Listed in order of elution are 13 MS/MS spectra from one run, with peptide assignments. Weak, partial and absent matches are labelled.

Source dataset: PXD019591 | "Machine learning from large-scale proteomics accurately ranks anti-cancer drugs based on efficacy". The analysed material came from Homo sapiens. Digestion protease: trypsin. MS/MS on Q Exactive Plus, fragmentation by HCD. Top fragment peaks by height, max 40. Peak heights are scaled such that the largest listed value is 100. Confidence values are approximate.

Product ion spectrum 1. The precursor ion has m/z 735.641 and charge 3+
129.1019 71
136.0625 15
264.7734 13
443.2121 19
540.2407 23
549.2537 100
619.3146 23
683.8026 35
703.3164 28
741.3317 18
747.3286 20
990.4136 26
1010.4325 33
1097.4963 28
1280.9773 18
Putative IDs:
1. KVEEEGS[+79.9663]PGDPDHEASTQGR - 0.60
Neutral mass: 2203.901 Da
Explained peaks:
y10^2: 549.2537
y13^2: 683.8026
y10: 1097.4963
y6: 619.3146
y8^2: 443.2121

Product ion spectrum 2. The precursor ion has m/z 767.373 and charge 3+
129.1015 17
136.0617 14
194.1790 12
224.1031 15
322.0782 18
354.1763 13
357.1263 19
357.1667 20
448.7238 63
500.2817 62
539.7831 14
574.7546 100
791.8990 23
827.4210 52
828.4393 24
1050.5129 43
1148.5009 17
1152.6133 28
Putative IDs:
1. KNQKPSQVNGAPGS[+79.9663]PTEPAGQK - 0.60
Neutral mass: 2299.097 Da
Explained peaks:
y11^2: 574.7546
y9-98^2: 448.7238
y5: 500.2817
y8: 827.4210
y11-98: 1050.5129
b11: 1152.6133
int PGS[+79.9663]: 322.0782
y1-18: 129.1015
y11: 1148.5009
b3-17: 354.1763

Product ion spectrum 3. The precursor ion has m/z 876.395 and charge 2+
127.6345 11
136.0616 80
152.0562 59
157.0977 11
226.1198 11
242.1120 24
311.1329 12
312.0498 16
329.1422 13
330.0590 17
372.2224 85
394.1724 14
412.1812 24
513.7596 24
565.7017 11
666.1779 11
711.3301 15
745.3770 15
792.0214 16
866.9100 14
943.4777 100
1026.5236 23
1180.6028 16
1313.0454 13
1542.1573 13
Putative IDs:
1. SPGSTPTT[+79.9663]PTSSQAPQK - 0.70
2. SPGST[+79.9663]PTTPTSSQAPQK - 0.20
Too few site-determining ions to place the modification firmly.
Protein: Nuclear pore complex protein Nup214 (NUP214, P35658); Neutral mass: 1750.775 Da
Explained peaks for the leading candidate:
y9: 943.4777
y3: 372.2224
b5-18: 412.1812
b3: 242.1120
y10-98^2: 513.7596
y10-98: 1026.5236
b8-98: 711.3301
y7: 745.3770
b4: 329.1422
b4-18: 311.1329
a2: 157.0977

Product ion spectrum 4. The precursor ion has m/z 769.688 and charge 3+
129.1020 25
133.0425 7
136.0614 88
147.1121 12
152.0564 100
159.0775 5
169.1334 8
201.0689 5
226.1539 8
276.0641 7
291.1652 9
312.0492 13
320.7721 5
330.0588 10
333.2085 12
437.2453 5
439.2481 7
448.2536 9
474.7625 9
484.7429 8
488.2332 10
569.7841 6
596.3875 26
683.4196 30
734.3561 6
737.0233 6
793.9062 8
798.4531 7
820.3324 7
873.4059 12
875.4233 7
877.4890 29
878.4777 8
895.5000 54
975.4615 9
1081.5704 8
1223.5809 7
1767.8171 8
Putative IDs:
1. KPES[+79.9663]PYGNLC[+57.0215]DAPDSPRPVK - 0.70
2. KPESPYGNLC[+57.0215]DAPDS[+79.9663]PRPVK - 0.15
Too few site-determining ions to place the modification firmly.
Protein: A-kinase anchor protein 11 (AKAP11, Q9UKA4); Neutral mass: 2306.042 Da
Explained peaks for the leading candidate:
y8: 895.5000
y6: 683.4196
y8-18: 877.4890
y5: 596.3875
y1-18: 129.1020
y1: 147.1121
y6-18^2: 333.2085
y9-18^2: 474.7625
y8^2: 448.2536
y10: 1081.5704
y8-17: 878.4777
b9-98^2: 484.7429
b2: 226.1539
y8-18^2: 439.2481
y7: 798.4531
y11-18: 1223.5809
imm. C(cam): 133.0425
int C[+57.0215]D: 276.0641
prec-98^3: 737.0233

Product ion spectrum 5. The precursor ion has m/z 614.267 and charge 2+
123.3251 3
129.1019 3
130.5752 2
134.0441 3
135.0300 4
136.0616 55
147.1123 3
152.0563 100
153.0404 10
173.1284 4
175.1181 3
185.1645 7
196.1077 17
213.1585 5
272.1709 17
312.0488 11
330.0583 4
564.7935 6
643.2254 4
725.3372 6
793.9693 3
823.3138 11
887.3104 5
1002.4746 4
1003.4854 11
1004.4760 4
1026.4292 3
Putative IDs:
1. VIQPM[+15.9949]GM[+15.9949]S[+79.9663]PR - 0.90
Protein: Chaperone Ric-8A (RIC8A, Q9NPQ8); Neutral mass: 1226.519 Da
Explained peaks:
y2: 272.1709
y7-64: 823.3138
a2: 185.1645
y7: 887.3104
b2: 213.1585
y5: 643.2254
y1: 175.1181

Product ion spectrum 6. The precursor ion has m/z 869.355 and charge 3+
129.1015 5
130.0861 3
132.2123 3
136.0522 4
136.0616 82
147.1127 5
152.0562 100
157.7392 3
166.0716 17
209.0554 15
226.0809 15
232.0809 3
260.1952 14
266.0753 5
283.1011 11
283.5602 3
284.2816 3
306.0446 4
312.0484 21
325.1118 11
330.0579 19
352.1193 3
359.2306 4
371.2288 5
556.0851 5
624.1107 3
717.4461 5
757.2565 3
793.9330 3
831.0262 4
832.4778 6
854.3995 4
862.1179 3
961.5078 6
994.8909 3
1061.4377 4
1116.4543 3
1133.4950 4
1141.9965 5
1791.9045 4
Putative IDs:
1. [-17.0265]-QNGSNDSDRYS[+79.9663]DNEEDSKIELK - 0.60
2. [-17.0265]-QNGS[+79.9663]NDSDRYSDNEEDSKIELK - 0.15
3. [-17.0265]-QNGSNDS[+79.9663]DRYSDNEEDSKIELK - 0.10
Too few site-determining ions to place the modification firmly.
Protein: Lamina-associated polypeptide 2, isoforms beta/gamma (TMPO, P42167); Neutral mass: 2605.043 Da
Explained peaks for the leading candidate:
b2: 226.0809
b2-17: 209.0554
y2: 260.1952
b3: 283.1011
y7: 832.4778
y8: 961.5078
y20-98^2: 1141.9965
y6: 717.4461
b3-17: 266.0753
y1: 147.1127
y3-18: 371.2288
y1-18: 129.1015
y14-98^2: 854.3995
y6^2: 359.2306
b4-18: 352.1193
y1-17: 130.0861

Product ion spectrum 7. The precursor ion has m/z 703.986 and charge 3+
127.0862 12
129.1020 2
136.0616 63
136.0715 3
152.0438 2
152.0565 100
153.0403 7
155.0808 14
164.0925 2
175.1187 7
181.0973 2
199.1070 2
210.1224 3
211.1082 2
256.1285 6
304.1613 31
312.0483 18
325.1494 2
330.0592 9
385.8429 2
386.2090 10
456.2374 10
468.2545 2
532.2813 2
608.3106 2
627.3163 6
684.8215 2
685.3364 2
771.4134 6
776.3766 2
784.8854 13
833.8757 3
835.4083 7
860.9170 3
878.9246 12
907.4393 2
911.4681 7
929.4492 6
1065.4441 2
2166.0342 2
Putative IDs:
1. GPTSTSIDNIDGT[+79.9663]PVRDER - 0.99
Protein: Regulation of nuclear pre-mRNA domain-containing protein 2 (RPRD2, Q5VT52); Neutral mass: 2108.936 Da
Explained peaks:
y2: 304.1613
b2: 155.0808
y14-98^2: 784.8854
y16-98^2: 878.9246
a2: 127.0862
y8-98^2: 456.2374
y6^2: 386.2090
y1: 175.1187
y8-98: 911.4681
y15-98^2: 835.4083
y6: 771.4134
y17-98^2: 929.4492
y11-98^2: 627.3163
b3: 256.1285
y14^2: 833.8757
b4-18: 325.1494
int PVRD: 468.2545
y12-98^2: 684.8215

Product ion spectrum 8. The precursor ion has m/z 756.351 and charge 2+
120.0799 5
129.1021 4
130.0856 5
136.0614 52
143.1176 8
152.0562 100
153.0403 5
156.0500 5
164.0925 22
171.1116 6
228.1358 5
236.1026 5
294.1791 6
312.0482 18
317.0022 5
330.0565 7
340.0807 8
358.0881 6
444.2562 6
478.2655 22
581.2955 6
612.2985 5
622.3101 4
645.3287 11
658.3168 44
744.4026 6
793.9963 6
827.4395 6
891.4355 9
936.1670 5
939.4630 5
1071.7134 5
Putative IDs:
1. VASS[+79.9663]PVM[+15.9949]VSNPATR - 0.80
2. VAS[+79.9663]SPVM[+15.9949]VSNPATR - 0.10
Too few site-determining ions to place the modification firmly.
Protein: Host cell factor 1 (HCFC1, P51610); Neutral mass: 1510.687 Da
Explained peaks for the leading candidate:
y6: 645.3287
y8: 891.4355
a2: 143.1176
y7: 744.4026
y4: 444.2562
y8-64: 827.4395
b2: 171.1116
y12-98^2: 622.3101

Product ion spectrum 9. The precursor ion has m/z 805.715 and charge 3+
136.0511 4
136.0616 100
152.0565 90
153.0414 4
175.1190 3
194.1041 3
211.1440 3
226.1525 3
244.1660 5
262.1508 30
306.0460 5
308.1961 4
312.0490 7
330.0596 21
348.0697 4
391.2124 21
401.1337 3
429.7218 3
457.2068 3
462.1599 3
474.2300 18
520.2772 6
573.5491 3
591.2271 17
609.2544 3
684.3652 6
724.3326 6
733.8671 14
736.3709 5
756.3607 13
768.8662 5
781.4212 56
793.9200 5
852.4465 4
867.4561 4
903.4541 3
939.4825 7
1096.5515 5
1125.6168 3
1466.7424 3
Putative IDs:
1. SRS[+79.9663]PTPPSSAGLGSNSAPPIPDSR - 0.50
2. S[+79.9663]RSPTPPSSAGLGSNSAPPIPDSR - 0.25
3. SRSPT[+79.9663]PPSSAGLGSNSAPPIPDSR - 0.05
4. SRSPTPPSSAGLGS[+79.9663]NSAPPIPDSR - 0.05
Too few site-determining ions to place the modification firmly.
Protein: Calcium homeostasis endoplasmic reticulum protein (CHERP, Q8IWX8); Neutral mass: 2414.123 Da
Explained peaks for the leading candidate:
y7: 781.4212
y2: 262.1508
y7^2: 391.2124
y4: 474.2300
b5-18: 591.2271
y9: 939.4825
int PPIPD: 520.2772
y6: 684.3652
b17-98^2: 768.8662
y8: 852.4465
int PPI: 308.1961
y4-17: 457.2068
y1: 175.1190

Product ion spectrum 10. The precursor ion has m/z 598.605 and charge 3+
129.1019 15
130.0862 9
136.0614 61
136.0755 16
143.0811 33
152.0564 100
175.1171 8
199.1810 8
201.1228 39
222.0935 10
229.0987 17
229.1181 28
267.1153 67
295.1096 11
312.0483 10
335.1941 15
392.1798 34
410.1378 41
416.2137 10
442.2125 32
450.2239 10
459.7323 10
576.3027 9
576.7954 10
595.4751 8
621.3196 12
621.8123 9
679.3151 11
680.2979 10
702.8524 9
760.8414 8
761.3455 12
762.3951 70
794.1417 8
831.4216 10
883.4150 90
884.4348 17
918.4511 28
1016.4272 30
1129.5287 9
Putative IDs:
1. AAMYDIISS[+79.9663]PSKDSTK - 0.98
Protein: Nipped-B-like protein (NIPBL, Q6KC79); Neutral mass: 1792.793 Da
Explained peaks:
y7: 762.3951
int MYD: 410.1378
int YDI: 392.1798
b2: 143.0811
y9: 1016.4272
y9-98: 918.4511
imm. Y: 136.0755
y3: 335.1941
y1-18: 129.1019
y13^2 isotope: 761.3455
y12^2: 679.3151
y8-98^2: 416.2137
y9-98^2: 459.7323
y4: 450.2239
y8-98: 831.4216
y10: 1129.5287
y1-17: 130.0862
y11^2: 621.8123
y13^2: 760.8414

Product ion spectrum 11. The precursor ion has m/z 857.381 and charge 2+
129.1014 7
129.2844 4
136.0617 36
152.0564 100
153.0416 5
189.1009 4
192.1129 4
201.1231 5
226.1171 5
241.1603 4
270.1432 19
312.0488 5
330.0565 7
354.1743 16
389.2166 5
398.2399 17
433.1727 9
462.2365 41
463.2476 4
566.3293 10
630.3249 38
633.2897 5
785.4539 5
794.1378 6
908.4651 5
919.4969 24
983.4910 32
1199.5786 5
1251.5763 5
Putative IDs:
1. SLS[+79.9663]FSEPQQPAPAM[+15.9949]K - 0.70
2. SLSFS[+79.9663]EPQQPAPAM[+15.9949]K - 0.15
3. S[+79.9663]LSFSEPQQPAPAM[+15.9949]K - 0.10
Too few site-determining ions to place the modification firmly.
Protein: Zinc finger protein 395 (ZNF395, Q9H8N7); Neutral mass: 1712.747 Da
Explained peaks for the leading candidate:
y4: 462.2365
y6: 630.3249
y9: 983.4910
y9-64: 919.4969
b3-98: 270.1432
y4-64: 398.2399
int PQQ: 354.1743
y6-64: 566.3293
y1-18: 129.1014
b2: 201.1231
y11: 1199.5786
b6-98: 633.2897

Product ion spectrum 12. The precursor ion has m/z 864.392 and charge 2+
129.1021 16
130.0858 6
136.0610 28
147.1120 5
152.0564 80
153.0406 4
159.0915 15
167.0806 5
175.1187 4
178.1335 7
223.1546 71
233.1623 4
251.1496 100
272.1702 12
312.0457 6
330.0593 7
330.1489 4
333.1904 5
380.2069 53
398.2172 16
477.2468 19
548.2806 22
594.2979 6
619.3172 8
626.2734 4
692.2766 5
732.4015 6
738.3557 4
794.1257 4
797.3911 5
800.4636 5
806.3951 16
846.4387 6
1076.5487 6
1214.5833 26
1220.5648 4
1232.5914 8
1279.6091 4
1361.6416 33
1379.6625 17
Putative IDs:
1. HLFSS[+79.9663]TENLAAGSWK - 0.50
2. HLFS[+79.9663]STENLAAGSWK - 0.35
3. HLFSST[+79.9663]ENLAAGSWK - 0.10
Too few site-determining ions to place the modification firmly.
Protein: Rab11 family-interacting protein 1 (RAB11FIP1, Q6WKZ4); Neutral mass: 1726.769 Da
Explained peaks for the leading candidate:
b2: 251.1496
a2: 223.1546
b3-18: 380.2069
y5: 548.2806
y4: 477.2468
y13-98: 1379.6625
b3: 398.2172
y1-18: 129.1021
imm. W: 159.0915
y6: 619.3172
y12-98: 1232.5914
y7: 732.4015
y8: 846.4387
y1-17: 130.0858
y1: 147.1120
y2: 333.1904
b11^2: 626.2734

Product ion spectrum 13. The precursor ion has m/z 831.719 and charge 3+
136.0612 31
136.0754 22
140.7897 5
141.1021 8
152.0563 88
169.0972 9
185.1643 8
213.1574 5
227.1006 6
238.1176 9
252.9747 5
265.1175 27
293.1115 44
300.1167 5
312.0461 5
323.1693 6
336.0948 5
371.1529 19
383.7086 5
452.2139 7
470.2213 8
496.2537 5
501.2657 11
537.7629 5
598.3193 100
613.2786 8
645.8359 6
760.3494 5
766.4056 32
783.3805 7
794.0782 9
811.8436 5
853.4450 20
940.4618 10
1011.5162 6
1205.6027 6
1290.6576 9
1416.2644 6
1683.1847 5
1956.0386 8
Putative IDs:
1. YETPSDAIEVIS[+79.9663]PASSPAPPQEK - 0.90
Protein: Nuclear receptor corepressor 1 (NCOR1, O75376); Neutral mass: 2492.135 Da
Explained peaks:
y5: 598.3193
b2: 293.1115
y7: 766.4056
a2: 265.1175
imm. Y: 136.0754
y8: 853.4450
int PSDA: 371.1529
y4: 501.2657
y9: 940.4618
y13-98: 1290.6576
int PA: 169.0972
int VI-28: 185.1643
int PA-28: 141.1021
int PSDAIE: 613.2786
int PPQE: 452.2139
y13-98^2: 645.8359
y10: 1011.5162
int PPQ: 323.1693
int VI: 213.1574
y7^2: 383.7086
int S[+79.9663]PA: 336.0948
int PSD: 300.1167